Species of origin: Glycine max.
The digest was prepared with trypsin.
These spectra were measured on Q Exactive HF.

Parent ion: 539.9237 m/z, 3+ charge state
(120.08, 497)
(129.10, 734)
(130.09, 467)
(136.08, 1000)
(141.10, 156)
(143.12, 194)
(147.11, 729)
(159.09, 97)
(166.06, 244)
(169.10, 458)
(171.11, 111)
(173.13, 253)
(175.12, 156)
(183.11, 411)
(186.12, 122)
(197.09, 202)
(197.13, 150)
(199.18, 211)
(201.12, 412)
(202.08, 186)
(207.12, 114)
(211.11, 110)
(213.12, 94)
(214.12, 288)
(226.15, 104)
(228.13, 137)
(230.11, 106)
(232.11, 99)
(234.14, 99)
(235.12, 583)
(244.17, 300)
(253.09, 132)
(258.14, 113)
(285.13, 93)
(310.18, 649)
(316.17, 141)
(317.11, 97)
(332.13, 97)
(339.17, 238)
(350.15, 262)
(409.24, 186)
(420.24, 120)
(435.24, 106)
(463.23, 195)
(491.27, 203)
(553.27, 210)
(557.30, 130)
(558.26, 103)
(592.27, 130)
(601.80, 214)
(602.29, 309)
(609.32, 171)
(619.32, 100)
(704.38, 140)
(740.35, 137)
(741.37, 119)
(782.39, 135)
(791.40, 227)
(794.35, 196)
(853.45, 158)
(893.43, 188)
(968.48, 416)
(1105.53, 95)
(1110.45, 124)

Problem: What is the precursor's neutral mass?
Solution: 1616.749 Da = 3 × (m/z − 1.00728).

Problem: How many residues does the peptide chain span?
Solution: 14 amino acid residues.

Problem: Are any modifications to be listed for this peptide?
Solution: None.

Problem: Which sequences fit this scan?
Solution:
* VNSDPHDIMAEVYK (99%)

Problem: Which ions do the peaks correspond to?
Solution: 147.11 y1 | 310.18 y2 | 409.24 y3 | 609.32 y5 | 853.45 y7 | 968.48 y8 | 1105.53 y9 | 553.27 y9²⁺ | 601.80 y10²⁺ | 214.12 b2 | 129.10 y1-H2O | 130.09 y1-NH3 | 197.09 b2-NH3 | 186.12 a2 | 316.17 IMA internal | 317.11 NSD internal | 332.13 MAE internal | 350.15 DPH internal | 463.23 PHDI internal | 136.08 Imm-Y